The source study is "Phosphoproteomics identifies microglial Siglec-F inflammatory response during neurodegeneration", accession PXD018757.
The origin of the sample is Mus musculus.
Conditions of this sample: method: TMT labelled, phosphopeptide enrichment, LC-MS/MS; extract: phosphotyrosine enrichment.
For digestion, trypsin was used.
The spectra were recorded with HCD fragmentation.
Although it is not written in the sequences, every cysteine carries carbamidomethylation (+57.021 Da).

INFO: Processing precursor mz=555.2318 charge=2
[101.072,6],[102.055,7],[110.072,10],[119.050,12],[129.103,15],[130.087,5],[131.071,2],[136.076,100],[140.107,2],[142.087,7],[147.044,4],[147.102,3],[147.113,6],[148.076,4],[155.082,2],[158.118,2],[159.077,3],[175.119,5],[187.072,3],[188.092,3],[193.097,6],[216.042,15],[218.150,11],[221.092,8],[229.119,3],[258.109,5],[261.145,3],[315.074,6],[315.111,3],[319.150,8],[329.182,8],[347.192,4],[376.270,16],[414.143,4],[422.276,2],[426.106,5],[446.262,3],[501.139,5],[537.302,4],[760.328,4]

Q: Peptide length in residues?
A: The peptide has 9 residues.

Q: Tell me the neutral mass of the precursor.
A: The value is 1108.449 Da, the product of (m/z − 1.00728) and 2.

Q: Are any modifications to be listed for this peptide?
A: Yes. Modification(s): phosphorylation on Y5.

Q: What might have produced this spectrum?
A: YGEAY(+79.97)VEAK - confident, 99%

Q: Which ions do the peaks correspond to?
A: 147.113 (y1 +K), 218.150 (y2 +A), 347.192 (y3 +E), 446.262 (y4 +V), 760.328 (y6 +AY(+79.97)), 221.092 (b2 +YG), 129.103 (y1-H2O), 130.087 (y1-NH3), 329.182 (y3-H2O), 193.097 (a2), 159.077 (internal-GE-CO), 187.072 (internal-GE), 229.119 (internal-VE), 258.109 (internal-GEA), 315.074 (internal-AY(+79.97)), 414.143 (internal-AY(+79.97)V), 501.139 (internal-GEAY(+79.97)), 102.055 (Imm-E), 136.076 (Imm-Y), 216.042 (Imm-Y(ph))

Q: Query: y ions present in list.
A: y1, y2, y3, y4 and y6.